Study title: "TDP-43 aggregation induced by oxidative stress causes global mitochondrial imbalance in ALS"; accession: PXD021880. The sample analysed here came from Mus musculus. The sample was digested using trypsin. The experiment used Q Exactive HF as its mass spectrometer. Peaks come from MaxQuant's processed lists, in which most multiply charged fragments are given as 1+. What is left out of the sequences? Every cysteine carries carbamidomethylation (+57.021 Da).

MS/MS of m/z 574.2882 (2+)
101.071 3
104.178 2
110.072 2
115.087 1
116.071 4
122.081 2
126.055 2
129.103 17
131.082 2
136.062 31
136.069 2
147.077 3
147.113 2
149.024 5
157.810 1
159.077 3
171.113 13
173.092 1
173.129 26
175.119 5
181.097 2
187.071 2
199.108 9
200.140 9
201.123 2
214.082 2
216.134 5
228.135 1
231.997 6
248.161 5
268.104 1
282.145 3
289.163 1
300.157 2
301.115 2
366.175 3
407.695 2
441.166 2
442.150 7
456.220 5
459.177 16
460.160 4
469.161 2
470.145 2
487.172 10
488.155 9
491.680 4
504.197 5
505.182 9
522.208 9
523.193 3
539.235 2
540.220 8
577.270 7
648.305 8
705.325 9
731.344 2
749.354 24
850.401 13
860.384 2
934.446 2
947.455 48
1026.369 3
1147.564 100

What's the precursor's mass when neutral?
1146.562 Da, found by subtracting 1.00728 from the m/z and multiplying the difference by 2.

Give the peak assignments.
m/z 175.119: y1
m/z 289.163: y2
m/z 577.270: y5
m/z 648.305: y6
m/z 749.354: y7
m/z 850.401: y8
m/z 947.455: y9
m/z 201.123: b2
m/z 731.344: y7-18
m/z 366.175: y7-18^2
m/z 173.129: a2
m/z 1147.564: prec
m/z 282.145: int(PTT-18)
m/z 300.157: int(PTT)

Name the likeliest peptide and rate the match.
#1 TVPTTASSNNR (prob. 0.99)

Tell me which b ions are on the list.
b2.

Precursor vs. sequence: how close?
From the calculated m/z, 574.2887, an error of -0.9 ppm follows.

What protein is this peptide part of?
Scm-like with four MBT domains protein 2 (Sfmbt2, Q5DTW2), residues 827 to 837.

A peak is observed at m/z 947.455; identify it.
m/z 947.455 is labelled y9, which refers to the last 9 residues (PTTASSNNR), charge 1+.